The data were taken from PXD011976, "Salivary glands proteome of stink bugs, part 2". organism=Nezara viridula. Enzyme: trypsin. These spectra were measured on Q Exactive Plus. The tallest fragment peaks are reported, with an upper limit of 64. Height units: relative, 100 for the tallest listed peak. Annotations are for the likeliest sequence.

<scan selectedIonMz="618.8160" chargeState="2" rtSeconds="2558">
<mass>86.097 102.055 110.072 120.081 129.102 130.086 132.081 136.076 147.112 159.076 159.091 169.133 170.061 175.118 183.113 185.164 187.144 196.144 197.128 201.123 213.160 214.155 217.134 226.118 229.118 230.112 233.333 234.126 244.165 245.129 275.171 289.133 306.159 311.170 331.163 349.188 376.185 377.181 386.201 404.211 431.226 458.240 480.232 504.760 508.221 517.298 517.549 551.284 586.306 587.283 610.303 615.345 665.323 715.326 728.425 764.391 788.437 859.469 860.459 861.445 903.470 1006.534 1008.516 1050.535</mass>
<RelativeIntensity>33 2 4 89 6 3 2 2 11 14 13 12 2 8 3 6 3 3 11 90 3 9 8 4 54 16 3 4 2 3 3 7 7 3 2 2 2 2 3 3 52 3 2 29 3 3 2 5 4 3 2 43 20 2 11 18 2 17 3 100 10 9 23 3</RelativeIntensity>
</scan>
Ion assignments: 86.097 -> imm(L/I), 102.055 -> imm(E), 120.081 -> imm(F), 129.102 -> y1-18, 130.086 -> y1-17, 147.112 -> y1, 169.133 -> internal PV-28, 197.128 -> internal PV, 201.123 -> a2, 217.134 -> internal FP-28, 229.118 -> b2, 245.129 -> internal FP, 275.171 -> y3, 311.170 -> internal PVN, 376.185 -> b3, 386.201 -> y4-18, 404.211 -> y4, 431.226 -> y8^2+, 458.240 -> internal FPVN, 504.760 -> y9^2+, 551.284 -> y5, 587.283 -> internal PVNFE, 610.303 -> precursor-17^2+, 665.323 -> y6, 764.391 -> y7, 861.445 -> y8, 1008.516 -> y9
Likeliest peptide: DIFPVNFEGAK (99%)
Elemental formula: C58H85N13O17 | Calculated monoisotopic mass: 1235.6186 Da | Mass error: -1.0 ppm | Intensity explained: 71% | Backbone bonds with an ion: 8 of 10 | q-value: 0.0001 | Source protein: Mitochondrial import receptor subunit TOM40 (NEZAVI_LOCUS15525, A0A9P0HTT6) | Location: 47-57 | Neutral mass: 1235.617 Da